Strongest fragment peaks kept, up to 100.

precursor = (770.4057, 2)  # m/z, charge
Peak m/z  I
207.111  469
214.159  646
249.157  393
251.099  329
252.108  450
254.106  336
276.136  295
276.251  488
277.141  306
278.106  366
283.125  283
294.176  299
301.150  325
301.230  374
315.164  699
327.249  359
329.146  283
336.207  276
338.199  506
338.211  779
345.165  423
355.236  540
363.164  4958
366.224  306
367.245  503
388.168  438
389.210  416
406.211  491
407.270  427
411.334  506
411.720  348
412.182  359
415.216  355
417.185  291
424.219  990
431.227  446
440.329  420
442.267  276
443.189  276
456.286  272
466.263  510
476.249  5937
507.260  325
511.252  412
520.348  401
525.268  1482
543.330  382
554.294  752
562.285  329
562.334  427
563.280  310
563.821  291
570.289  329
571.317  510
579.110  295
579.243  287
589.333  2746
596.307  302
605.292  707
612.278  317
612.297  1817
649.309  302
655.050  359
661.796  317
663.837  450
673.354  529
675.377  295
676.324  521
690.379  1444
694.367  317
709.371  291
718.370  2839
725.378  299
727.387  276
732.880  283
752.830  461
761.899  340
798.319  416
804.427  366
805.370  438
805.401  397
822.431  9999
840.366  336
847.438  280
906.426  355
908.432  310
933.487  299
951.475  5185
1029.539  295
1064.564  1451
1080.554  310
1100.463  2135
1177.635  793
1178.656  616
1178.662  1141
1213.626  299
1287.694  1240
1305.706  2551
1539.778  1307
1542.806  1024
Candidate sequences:
1. SFQLLEPLSTYNK | 0.99
PTMs: none; Mass error: -0.8 ppm; Intensity explained: 59%; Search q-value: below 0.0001; Protein: Mediator of RNA polymerase II transcription subunit 3 (PGD1, P40356); Protein's organism: Saccharomyces cerevisiae
Annotation:
y3	424.219
y4	525.268
y5	612.297
y6	725.378
y7	822.431
y7++	411.720
y8	951.475
y9	1064.564
y10	1177.635
y11	1305.706
b3	363.164
b4	476.249
b5	589.333
b6	718.370
y4-H2O	507.260
y7-H2O	804.427
y7-NH3	805.401
y11-H2O	1287.694
b5-H2O	571.317
a2	207.111
a6	690.379
p-NH3++	761.899
internal FQ	276.136
internal PLSTY	562.285
internal PLSTYN	676.324

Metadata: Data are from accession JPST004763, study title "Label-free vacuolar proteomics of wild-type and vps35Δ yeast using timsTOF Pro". The sample derives from Saccharomyces cerevisiae. Experimental condition: strain: BY4741; material: isolated vacuoles; genotype: vps35 deletion; time: stationary phase. Enzyme: trypsin. The measurements were made on timsTOF Pro.